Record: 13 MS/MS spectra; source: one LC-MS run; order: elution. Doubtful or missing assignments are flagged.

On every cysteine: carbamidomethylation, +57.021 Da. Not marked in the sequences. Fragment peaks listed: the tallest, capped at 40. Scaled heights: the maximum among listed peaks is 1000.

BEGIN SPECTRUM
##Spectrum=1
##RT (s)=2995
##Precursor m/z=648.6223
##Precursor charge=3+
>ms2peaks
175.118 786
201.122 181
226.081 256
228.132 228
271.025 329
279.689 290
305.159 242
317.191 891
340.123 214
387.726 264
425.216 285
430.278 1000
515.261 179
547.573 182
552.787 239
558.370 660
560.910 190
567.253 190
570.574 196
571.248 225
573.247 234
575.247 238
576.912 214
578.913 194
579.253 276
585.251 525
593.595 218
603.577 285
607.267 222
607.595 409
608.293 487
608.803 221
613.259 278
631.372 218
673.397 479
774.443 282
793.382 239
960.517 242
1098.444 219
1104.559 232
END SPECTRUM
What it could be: unidentified

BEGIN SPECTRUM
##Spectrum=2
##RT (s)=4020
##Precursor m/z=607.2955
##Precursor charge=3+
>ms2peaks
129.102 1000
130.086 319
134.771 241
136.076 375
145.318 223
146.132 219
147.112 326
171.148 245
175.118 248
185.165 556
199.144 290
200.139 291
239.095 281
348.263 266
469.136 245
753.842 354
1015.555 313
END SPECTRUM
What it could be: not identified

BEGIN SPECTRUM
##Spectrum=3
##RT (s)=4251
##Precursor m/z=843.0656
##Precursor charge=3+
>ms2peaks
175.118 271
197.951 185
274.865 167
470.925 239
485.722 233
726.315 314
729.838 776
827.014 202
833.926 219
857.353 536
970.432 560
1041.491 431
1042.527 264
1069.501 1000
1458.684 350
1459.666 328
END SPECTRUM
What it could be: unidentified

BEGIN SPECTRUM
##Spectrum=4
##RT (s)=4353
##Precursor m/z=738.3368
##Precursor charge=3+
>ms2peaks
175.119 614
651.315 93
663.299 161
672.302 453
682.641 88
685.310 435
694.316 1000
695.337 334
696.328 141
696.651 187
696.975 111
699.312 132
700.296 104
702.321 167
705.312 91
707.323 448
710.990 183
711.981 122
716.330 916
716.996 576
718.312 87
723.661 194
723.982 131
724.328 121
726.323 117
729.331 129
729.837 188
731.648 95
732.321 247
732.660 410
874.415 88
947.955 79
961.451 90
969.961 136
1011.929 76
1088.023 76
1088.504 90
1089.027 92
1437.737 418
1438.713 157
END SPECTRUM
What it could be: no confident match

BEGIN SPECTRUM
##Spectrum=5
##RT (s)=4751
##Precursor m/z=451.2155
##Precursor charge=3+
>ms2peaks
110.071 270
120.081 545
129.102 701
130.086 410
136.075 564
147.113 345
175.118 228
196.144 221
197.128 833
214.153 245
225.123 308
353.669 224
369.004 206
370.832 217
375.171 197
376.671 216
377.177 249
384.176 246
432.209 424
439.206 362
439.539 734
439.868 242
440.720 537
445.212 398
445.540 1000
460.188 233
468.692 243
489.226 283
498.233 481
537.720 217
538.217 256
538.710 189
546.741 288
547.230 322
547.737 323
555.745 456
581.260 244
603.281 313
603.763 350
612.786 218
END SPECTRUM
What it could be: no peptide assigned

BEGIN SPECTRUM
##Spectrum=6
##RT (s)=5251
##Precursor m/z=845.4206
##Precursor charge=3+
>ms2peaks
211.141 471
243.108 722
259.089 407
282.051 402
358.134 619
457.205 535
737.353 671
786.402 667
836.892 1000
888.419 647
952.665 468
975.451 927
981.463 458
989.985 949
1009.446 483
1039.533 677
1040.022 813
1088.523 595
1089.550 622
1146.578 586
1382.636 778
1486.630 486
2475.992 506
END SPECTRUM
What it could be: {"NGADVVVNYSGNEAKANEVVDEIK": 0.60, "another sequence or form": 0.40}
Marked peaks:
* 989.985 = y18^2
* 243.108 = b3
* 1039.533 = y19^2
* 358.134 = b4
* 1146.578 = y21^2
* 457.205 = b5
* 981.463 = y18-NH3^2

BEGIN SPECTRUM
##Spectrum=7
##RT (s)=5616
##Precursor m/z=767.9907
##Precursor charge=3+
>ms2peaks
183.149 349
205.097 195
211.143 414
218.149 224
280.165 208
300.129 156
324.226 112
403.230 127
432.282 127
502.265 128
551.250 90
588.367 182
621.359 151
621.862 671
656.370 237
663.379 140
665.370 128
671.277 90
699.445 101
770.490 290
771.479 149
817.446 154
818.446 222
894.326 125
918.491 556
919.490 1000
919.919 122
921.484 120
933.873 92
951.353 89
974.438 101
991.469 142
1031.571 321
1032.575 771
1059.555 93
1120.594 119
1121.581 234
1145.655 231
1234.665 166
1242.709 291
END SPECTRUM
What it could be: unidentified

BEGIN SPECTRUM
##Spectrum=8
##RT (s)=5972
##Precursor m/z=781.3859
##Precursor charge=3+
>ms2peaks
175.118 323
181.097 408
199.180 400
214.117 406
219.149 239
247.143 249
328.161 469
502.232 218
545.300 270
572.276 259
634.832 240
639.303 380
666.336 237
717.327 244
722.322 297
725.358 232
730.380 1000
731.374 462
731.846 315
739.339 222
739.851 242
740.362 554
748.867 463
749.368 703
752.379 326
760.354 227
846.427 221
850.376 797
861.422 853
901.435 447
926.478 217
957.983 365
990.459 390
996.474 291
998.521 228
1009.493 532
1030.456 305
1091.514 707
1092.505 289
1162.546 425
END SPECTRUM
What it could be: no peptide assigned

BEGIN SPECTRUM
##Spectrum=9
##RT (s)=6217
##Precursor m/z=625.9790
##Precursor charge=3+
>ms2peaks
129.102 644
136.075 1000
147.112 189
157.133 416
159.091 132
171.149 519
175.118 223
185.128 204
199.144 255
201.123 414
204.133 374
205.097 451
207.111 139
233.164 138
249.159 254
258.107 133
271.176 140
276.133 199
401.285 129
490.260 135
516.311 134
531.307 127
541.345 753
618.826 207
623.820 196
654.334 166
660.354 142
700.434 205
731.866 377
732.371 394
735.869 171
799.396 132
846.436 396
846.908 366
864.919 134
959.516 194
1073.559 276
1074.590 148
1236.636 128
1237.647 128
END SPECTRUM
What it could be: no reliable match

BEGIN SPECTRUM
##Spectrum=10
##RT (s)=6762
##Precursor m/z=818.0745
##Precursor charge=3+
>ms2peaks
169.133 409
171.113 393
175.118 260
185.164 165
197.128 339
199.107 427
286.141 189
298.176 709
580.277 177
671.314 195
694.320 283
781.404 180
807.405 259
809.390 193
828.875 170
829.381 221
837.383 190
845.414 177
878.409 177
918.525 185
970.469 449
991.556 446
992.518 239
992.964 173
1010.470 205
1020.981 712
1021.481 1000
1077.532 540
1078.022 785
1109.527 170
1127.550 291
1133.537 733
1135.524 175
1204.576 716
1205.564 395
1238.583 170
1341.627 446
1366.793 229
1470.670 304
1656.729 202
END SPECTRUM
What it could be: unidentified
Several fragments fit a peptide of similar m/z: TPVLGLDVWEHAYYLNYQNR [z=3] - y1 175.118, b2 199.107, b3 298.176, y7 970.469, y8 1133.537, y9 1204.576, y10 1341.627, y11 1470.670

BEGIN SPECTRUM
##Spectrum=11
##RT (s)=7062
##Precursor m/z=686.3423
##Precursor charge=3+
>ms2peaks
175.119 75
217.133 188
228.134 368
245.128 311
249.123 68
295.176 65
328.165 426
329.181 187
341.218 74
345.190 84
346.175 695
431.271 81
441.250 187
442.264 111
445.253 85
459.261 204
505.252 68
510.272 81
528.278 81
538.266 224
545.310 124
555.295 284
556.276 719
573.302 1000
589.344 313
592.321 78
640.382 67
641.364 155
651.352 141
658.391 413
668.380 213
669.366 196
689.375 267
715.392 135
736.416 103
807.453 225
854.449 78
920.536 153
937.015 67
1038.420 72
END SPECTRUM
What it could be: none found

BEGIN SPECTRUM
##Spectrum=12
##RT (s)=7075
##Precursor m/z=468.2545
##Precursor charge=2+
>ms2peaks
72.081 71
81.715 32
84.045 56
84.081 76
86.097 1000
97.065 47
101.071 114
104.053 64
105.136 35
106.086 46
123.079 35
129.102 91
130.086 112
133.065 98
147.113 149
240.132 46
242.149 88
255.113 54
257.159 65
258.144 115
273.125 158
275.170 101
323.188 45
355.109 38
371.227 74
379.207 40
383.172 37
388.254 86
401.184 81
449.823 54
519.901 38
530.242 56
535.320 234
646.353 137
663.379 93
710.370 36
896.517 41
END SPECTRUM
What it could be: {"[Acetyl]-MFNLIQK": 0.55, "another sequence or form": 0.45}
Marked peaks:
* 86.097 = imm. L/I
* 147.113 = y1
* 258.144 = y2-NH3
* 101.071 = imm. Q
* 130.086 = y1-NH3
* 275.170 = y2
* 129.102 = y1-H2O
* 242.149 = internal IQ
* 388.254 = y3
* 84.081 = imm. K-NH3
* 371.227 = y3-NH3
* 257.159 = y2-H2O
* 104.053 = imm. M
* 84.045 = imm. Q-NH3
* 530.242 = b4-H2O

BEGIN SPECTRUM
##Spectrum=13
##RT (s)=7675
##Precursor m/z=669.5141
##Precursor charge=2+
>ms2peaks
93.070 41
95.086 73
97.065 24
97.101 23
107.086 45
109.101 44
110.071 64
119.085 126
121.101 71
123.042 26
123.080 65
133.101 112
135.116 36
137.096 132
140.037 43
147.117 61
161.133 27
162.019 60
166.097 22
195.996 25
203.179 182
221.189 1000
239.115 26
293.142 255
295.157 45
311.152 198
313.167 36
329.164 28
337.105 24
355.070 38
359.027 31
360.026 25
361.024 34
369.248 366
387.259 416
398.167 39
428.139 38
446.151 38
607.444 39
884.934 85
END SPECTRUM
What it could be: no reliable match

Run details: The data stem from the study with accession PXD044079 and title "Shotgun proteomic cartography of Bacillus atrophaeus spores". Organism of origin: Bacillus atrophaeus ATCC 9372. Recorded for this sample: strain: ATCC 9372; material: spores; extract: SDS-PAGE single band, trypsin digest. The peptides come from proteins digested with trypsin. Acquisition instrument: Q Exactive HF.